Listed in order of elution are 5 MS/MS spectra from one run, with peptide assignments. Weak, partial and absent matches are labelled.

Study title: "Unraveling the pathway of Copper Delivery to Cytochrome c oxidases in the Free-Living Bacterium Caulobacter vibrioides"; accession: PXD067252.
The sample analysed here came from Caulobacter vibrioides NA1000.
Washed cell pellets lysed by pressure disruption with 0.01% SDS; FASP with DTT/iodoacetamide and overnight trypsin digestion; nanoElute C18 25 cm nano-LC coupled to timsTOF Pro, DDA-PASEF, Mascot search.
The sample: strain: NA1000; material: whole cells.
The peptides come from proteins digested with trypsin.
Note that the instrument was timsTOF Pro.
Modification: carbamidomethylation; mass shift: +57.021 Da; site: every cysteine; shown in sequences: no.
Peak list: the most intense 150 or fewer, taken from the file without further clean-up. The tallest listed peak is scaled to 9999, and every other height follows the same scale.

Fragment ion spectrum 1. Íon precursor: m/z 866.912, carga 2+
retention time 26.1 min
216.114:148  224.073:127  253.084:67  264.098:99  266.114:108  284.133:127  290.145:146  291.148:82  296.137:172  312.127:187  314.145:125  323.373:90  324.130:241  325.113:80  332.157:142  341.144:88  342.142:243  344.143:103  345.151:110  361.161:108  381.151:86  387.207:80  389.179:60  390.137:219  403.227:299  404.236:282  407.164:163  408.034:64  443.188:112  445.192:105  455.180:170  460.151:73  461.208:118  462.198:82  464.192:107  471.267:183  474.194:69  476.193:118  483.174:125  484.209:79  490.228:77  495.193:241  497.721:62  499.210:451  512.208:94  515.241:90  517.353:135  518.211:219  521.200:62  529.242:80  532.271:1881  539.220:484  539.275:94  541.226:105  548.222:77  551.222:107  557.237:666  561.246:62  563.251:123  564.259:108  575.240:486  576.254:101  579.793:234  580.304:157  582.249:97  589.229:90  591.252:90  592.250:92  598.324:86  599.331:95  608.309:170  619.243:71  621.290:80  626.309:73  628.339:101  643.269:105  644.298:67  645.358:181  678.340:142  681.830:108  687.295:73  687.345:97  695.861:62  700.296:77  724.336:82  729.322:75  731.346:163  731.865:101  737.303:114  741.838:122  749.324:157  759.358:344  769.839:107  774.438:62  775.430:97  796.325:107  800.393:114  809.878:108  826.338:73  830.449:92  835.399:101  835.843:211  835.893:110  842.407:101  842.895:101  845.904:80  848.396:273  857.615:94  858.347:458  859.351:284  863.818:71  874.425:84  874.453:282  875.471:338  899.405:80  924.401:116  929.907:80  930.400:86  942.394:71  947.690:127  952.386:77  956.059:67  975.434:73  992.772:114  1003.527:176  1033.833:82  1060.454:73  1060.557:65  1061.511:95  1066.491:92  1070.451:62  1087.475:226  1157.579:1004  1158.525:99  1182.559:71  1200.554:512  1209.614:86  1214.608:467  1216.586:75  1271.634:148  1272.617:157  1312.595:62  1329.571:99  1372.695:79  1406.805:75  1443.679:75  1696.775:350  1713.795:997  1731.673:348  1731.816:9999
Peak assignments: none made
Possible peptides: unidentified
Observed mass: 1731.809 Da
A peptide near this m/z would explain some peaks: GGTGSTGGPGETQIEIDR (2+), giving y2+ (290.145) | y3+ (403.227) | y4+ (532.271) | b8+ (575.240) | y5+ (645.358) | y10+ (1157.579) | b14+ (1200.554) | y11+ (1214.608)

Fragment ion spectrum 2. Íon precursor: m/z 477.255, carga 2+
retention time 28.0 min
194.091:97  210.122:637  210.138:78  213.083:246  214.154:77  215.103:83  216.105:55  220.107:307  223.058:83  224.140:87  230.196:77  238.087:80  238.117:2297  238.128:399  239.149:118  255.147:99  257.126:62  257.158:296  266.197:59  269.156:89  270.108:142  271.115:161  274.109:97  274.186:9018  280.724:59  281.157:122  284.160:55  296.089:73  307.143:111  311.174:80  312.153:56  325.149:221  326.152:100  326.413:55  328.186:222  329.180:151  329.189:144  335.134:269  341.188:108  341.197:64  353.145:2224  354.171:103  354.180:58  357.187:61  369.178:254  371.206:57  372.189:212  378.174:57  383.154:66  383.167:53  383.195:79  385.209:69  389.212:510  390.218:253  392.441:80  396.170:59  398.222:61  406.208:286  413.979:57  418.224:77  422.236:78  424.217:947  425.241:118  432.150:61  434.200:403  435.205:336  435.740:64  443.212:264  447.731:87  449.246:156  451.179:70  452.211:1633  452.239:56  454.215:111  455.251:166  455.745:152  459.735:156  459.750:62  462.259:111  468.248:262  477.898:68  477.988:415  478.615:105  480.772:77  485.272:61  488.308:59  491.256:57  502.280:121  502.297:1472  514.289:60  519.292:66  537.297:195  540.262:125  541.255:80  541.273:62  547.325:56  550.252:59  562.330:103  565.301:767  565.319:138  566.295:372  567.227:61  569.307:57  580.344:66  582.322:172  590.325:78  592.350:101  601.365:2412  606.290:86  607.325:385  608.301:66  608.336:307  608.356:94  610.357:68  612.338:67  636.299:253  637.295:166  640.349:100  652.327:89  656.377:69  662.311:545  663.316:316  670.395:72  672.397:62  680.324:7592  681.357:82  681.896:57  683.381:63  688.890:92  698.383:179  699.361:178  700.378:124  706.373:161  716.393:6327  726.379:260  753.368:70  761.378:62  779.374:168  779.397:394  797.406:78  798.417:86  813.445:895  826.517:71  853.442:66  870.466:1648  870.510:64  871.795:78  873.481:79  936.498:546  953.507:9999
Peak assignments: none made
Possible peptides: no peptide assigned
Observed mass: 952.495 Da

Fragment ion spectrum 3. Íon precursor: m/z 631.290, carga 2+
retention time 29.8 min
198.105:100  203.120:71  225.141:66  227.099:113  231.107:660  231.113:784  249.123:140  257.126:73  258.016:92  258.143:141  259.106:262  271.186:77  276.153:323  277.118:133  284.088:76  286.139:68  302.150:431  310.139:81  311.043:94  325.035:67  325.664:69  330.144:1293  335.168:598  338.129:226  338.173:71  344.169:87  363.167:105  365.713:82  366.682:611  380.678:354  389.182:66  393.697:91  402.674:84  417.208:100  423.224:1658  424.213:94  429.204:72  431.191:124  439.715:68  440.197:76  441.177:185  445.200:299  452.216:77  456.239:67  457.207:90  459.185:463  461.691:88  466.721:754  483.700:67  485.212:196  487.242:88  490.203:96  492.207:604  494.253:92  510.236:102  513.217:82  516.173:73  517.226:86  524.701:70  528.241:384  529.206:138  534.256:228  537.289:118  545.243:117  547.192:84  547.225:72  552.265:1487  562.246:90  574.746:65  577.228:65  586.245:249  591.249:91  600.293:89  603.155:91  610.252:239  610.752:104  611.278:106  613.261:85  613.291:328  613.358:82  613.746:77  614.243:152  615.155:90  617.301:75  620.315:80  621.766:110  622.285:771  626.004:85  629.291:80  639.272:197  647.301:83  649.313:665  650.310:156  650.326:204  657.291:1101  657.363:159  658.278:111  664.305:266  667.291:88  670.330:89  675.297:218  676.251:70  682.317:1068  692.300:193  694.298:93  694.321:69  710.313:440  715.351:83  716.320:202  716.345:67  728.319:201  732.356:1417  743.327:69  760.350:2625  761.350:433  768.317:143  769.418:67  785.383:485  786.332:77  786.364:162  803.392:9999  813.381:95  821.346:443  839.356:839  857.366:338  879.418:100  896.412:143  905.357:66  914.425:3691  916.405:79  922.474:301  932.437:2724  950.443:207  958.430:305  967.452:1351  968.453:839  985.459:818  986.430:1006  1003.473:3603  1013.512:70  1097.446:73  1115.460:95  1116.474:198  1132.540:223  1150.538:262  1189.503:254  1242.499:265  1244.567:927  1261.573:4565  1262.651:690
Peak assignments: none made
Possible peptides: not identified
Observed mass: 1260.565 Da

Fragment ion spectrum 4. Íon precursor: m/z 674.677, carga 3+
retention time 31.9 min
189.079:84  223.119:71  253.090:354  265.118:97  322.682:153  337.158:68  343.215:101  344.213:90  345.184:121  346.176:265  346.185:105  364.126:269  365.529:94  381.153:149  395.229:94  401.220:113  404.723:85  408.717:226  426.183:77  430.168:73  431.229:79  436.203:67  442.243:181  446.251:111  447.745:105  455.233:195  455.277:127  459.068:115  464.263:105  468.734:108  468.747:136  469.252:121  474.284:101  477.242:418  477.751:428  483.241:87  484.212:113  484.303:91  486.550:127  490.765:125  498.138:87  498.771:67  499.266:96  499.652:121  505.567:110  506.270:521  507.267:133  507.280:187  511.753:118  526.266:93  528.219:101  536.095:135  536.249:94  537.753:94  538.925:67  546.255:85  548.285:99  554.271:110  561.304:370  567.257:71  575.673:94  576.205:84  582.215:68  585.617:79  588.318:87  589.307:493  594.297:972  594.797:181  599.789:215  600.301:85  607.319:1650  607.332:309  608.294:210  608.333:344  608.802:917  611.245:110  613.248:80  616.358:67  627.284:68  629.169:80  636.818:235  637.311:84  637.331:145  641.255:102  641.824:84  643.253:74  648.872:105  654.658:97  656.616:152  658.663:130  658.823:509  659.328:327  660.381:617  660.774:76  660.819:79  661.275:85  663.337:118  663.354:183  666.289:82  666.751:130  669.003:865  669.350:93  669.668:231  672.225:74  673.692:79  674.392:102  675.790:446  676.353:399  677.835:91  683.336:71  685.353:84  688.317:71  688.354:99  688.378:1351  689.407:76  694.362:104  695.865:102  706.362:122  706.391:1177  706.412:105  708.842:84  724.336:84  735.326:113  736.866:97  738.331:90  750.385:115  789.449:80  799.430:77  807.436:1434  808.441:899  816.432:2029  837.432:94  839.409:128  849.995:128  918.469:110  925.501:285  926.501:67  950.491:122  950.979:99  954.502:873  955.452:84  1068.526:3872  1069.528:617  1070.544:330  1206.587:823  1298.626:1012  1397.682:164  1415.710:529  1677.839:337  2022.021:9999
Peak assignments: none made
Possible peptides: none found
Observed mass: 2021.009 Da

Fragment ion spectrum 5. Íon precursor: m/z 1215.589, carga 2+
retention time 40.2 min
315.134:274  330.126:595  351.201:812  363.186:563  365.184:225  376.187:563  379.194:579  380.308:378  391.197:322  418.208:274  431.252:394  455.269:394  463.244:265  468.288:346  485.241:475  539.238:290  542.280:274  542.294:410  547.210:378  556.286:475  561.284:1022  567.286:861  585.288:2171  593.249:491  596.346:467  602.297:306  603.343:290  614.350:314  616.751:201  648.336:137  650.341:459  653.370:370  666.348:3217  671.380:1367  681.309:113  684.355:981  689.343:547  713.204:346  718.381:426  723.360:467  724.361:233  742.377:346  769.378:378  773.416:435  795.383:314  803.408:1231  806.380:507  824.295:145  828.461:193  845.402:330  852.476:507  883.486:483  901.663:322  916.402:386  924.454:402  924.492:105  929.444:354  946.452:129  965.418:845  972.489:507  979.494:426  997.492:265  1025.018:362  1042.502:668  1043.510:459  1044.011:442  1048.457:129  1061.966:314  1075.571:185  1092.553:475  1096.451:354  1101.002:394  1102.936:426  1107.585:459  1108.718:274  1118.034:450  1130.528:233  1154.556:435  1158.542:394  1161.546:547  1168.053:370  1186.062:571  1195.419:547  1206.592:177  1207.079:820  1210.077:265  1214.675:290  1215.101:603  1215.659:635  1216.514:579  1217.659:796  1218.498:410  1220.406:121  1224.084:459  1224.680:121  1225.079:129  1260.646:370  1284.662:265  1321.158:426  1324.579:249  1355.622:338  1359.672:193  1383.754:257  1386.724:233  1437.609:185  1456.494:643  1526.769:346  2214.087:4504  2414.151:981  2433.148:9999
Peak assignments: none made
Possible peptides: not identified
Observed mass: 2429.163 Da
A peptide near this m/z would explain some peaks: SEPAVTVGGPFELVDQNGAPTSEK (2+), giving y3+ (363.186) | y5+ (561.284) | b6+ (585.288) | b7+ (684.355) | y7+ (689.343)